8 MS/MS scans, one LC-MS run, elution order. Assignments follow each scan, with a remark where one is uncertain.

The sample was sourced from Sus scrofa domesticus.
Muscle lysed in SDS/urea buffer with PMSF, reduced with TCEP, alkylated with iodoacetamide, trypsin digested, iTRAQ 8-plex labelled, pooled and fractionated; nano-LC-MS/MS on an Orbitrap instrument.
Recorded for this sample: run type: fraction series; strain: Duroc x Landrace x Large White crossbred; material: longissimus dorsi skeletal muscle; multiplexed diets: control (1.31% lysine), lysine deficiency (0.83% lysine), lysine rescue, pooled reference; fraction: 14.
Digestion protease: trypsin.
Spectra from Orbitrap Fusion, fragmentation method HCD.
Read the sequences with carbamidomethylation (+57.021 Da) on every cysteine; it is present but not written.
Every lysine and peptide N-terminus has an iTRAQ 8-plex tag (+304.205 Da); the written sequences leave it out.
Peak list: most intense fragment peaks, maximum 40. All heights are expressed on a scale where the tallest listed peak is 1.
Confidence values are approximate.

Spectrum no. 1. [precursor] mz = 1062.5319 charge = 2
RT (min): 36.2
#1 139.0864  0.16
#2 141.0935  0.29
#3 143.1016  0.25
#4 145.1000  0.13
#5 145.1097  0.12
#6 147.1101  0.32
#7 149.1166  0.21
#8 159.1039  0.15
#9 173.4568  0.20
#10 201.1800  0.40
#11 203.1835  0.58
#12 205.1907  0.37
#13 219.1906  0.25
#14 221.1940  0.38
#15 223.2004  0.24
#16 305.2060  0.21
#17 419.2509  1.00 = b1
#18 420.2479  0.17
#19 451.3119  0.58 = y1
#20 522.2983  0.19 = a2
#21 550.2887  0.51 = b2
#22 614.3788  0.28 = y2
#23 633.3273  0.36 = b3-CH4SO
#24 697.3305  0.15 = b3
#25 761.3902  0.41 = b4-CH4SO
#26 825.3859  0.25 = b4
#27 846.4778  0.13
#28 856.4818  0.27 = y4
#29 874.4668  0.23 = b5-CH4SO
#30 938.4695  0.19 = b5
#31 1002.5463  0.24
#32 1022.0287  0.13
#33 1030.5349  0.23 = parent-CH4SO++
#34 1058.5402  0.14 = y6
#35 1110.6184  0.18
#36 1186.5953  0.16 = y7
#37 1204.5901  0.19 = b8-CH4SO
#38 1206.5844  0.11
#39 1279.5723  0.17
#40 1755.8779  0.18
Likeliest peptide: NMM(+15.99)QLQSDNQYK
Assignment confidence: confident, 98%
Alternatives: none in contention

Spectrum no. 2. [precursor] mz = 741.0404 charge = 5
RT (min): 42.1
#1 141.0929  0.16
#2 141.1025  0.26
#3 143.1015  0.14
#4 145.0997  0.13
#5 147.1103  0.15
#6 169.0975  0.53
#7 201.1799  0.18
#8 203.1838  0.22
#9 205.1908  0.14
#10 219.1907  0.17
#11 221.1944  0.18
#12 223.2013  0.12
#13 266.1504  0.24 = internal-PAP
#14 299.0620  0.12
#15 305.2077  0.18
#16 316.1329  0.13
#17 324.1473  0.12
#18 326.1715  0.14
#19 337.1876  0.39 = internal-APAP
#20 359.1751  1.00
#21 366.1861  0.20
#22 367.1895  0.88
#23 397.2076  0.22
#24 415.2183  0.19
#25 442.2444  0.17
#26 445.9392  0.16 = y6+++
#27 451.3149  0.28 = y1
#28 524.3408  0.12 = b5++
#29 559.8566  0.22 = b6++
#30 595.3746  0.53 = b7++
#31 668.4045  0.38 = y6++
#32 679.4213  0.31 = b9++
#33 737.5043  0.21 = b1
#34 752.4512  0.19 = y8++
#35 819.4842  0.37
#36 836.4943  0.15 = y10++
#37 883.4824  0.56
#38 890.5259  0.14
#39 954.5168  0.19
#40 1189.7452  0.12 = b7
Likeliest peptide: KPAAAAAPAPAPAPAPAPAPAPPKEEK
Assignment confidence: fairly confident, 90%
Alternatives: none in contention

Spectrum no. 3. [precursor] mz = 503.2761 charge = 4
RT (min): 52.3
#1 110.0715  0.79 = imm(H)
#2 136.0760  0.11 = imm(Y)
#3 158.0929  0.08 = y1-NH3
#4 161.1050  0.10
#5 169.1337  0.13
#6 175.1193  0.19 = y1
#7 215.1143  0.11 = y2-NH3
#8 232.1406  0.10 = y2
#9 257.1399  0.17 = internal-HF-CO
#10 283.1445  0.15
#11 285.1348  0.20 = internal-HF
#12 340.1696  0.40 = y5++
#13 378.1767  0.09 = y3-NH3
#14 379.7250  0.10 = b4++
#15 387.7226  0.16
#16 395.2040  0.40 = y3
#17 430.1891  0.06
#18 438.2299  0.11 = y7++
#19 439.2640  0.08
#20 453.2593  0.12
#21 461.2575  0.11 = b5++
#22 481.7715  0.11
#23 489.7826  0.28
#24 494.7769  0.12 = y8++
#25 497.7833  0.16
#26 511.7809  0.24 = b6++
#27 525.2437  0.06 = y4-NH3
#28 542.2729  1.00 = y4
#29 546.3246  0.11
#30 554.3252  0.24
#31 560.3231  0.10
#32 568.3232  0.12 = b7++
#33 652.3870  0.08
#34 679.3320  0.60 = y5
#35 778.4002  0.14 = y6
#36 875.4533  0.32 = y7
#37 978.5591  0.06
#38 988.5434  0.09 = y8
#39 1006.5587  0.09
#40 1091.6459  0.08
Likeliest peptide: ARPEYTLPVHFYGR
Assignment confidence: confident, 99%
Alternatives: none in contention

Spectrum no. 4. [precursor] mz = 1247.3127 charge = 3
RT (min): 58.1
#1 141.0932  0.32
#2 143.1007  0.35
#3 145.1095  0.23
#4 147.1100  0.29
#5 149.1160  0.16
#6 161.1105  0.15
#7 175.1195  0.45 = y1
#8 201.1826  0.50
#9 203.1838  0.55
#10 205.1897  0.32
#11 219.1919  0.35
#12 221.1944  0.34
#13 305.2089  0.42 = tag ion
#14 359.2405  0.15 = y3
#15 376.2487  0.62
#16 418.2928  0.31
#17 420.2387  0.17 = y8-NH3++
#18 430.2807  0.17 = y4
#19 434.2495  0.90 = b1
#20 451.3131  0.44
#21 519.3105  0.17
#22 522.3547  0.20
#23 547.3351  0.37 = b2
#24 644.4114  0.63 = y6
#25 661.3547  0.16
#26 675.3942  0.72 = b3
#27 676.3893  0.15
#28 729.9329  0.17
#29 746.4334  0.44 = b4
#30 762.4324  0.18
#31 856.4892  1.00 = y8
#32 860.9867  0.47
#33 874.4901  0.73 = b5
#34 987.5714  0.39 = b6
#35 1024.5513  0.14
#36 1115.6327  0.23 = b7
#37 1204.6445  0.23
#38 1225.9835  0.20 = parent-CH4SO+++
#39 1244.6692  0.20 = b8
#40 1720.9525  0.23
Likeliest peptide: ELQAQLQEQQVQVEM(+15.99)DM(+15.99)SKPDLTAALR
Assignment confidence: confident, 99%
Alternatives: none in contention

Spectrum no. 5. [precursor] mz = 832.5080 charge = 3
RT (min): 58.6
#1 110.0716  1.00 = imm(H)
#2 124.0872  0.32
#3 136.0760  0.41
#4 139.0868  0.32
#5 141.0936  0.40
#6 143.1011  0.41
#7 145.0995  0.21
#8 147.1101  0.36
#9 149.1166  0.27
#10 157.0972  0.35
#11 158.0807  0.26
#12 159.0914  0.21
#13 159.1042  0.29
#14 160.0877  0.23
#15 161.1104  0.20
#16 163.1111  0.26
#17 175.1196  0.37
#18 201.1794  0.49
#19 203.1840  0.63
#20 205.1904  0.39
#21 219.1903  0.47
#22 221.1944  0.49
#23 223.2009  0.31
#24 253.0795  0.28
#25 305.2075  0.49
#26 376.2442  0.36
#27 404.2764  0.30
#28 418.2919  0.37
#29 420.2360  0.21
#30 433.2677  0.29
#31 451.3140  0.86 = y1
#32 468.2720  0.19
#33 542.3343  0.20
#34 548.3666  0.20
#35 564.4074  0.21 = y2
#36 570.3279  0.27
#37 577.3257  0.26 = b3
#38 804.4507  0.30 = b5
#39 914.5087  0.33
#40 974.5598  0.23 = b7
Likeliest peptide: SNAINIGLTTLPPVHVIK
Assignment confidence: fairly confident, 90%
Alternatives: none in contention

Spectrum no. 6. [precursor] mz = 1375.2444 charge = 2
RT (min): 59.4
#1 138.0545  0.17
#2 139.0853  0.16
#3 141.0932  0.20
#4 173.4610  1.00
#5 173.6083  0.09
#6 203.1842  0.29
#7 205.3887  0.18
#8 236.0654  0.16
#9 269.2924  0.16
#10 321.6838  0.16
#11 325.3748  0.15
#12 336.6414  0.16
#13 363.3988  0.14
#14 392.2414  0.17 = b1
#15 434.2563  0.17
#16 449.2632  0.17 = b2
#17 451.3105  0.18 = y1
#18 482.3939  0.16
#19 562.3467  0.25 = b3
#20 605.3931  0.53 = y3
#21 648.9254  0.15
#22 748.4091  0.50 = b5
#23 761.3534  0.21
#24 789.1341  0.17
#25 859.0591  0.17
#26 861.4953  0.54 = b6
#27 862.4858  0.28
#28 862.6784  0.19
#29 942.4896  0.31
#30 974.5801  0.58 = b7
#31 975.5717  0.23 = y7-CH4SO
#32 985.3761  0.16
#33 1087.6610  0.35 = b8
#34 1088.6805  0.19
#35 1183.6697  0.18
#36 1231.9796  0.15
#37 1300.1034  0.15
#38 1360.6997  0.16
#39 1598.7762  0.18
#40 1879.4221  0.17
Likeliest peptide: SGLGELILPENEPGSSIM(+15.99)PGK
Assignment confidence: fairly confident, 90%
Alternatives: none in contention

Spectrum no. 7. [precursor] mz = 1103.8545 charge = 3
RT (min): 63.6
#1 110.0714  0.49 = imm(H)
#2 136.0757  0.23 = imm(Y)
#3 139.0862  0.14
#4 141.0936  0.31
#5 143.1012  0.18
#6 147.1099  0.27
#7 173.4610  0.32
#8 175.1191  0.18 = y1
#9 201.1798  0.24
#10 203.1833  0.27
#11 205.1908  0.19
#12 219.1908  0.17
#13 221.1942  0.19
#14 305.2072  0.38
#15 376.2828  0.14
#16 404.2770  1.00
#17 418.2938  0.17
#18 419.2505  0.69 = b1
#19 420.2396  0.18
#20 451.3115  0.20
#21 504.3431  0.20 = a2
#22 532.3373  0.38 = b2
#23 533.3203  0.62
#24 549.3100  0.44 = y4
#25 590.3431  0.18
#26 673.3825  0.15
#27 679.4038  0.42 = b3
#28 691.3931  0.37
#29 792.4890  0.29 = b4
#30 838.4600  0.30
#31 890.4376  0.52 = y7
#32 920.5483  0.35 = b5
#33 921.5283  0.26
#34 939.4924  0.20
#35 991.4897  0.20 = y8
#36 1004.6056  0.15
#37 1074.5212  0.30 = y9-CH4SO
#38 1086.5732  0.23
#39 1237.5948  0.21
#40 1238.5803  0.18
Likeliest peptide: NIFLQYASTEVDGEHYM(+15.99)TPEDFVQR
Assignment confidence: fairly confident, 90%
Alternatives: none in contention

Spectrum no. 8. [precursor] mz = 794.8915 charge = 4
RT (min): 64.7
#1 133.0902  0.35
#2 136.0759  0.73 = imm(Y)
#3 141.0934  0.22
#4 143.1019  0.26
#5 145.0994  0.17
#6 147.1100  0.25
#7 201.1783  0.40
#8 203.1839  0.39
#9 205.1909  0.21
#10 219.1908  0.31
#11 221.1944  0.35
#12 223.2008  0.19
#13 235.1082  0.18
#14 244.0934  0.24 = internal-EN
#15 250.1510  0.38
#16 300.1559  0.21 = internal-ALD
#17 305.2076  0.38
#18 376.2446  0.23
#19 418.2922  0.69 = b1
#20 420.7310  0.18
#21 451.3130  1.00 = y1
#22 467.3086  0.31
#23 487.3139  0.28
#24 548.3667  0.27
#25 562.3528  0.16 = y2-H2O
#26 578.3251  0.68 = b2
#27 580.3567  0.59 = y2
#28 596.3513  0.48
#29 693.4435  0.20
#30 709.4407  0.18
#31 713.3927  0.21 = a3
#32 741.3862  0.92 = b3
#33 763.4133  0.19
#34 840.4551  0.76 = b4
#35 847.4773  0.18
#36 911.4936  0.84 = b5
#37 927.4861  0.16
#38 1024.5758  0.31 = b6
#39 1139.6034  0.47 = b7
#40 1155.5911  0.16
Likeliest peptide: LCYVALDFENEMSM(+15.99)AAASSSVEK
Assignment confidence: tentative, 45%
Alternatives: LCYVALDFENEM(+15.99)SMAAASSSVEK, tentative, 45%